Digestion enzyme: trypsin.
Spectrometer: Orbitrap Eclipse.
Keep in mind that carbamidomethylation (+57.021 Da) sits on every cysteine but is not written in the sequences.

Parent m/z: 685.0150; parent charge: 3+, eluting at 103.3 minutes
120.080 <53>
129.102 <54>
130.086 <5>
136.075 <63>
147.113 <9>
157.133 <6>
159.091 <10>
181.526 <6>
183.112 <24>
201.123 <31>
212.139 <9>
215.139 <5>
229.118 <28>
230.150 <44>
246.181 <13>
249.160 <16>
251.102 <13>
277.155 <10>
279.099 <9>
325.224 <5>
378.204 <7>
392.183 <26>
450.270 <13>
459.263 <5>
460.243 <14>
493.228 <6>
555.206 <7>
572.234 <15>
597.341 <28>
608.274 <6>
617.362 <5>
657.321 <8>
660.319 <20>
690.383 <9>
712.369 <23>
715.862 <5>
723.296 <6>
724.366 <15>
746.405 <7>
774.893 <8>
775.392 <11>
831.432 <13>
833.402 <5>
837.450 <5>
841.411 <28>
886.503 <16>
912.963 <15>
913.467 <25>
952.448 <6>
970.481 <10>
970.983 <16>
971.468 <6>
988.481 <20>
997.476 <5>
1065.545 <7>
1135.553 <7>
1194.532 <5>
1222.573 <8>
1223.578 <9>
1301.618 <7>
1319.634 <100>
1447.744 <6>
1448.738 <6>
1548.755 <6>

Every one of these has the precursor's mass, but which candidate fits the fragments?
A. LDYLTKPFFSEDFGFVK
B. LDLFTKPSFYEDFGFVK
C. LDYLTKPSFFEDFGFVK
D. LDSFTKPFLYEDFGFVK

Option C: LDYLTKPSFFEDFGFVK.

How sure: 99%
Annotated peaks: 1319.634 is y11; 136.075 is imm. Y; 129.102 is y1-H2O; 120.080 is imm. F; 230.150 is int. TK; 201.123 is a2; 597.341 is y5; 229.118 is b2; 841.411 is y7; 392.183 is b3; 913.467 is y15^2+i; 712.369 is y6; 660.319 is y11^2; 988.481 is y8; 970.983 is y16^2+i; 249.160 is int. YL-CO; 912.963 is y15^2; 724.366 is y12^2; 831.432 is y14^2; 450.270 is y4; 251.102 is int. DY-CO; 246.181 is y2; 775.392 is y13^2+i; 277.155 is int. YL; 970.481 is y16^2; 147.113 is y1; 212.139 is int. TK-H2O; 1223.578 is y10+i; 279.099 is int. DY; 1222.573 is y10; 774.893 is y13^2; 1135.553 is y9; 378.204 is int. YLT; 1301.618 is y11-H2O; 493.228 is int. DYLT; 1448.738 is y12+i; 1447.744 is y12; 1548.755 is y13; 723.296 is int. PSFFED; 608.274 is int. PSFFE; 130.086 is y1-NH3; 215.139 is int. LT; 715.862 is y12-NH3^2